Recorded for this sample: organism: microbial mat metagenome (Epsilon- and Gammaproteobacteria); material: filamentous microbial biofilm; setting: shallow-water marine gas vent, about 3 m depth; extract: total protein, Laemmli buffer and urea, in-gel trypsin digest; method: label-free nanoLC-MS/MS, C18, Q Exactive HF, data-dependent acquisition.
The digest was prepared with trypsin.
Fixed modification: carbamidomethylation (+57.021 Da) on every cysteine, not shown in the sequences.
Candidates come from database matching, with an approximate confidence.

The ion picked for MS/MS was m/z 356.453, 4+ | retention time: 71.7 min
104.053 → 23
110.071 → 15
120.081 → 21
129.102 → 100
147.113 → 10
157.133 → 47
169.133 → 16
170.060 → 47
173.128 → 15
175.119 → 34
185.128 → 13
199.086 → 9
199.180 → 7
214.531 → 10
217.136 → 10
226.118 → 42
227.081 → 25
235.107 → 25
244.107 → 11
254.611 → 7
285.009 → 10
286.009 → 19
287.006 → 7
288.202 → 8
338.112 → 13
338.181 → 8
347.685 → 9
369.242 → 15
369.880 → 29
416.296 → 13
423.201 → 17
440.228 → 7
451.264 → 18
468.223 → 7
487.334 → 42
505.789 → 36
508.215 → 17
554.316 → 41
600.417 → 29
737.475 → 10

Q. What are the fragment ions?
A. 175.119 is y(1) +R, 416.296 is y(3) +LK, 487.334 is y(4) +A, 600.417 is y(5) +L, 737.475 is y(6) +H, 369.242 is y(6)^2, 505.789 is y(9)^2 +GSE, 554.316 is y(10)^2 +P, 369.880 is y(10)^3, 185.128 is b(2) +AL, 157.133 is a(2), 508.215 is internal PGSEH, 104.053 is M immonium, 110.071 is H immonium

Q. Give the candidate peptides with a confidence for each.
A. ALMPGSEHLALKR (99%)

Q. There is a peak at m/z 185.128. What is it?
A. Peak m/z 185.128 -> b(2): the first 2 residues (AL), charge 1+.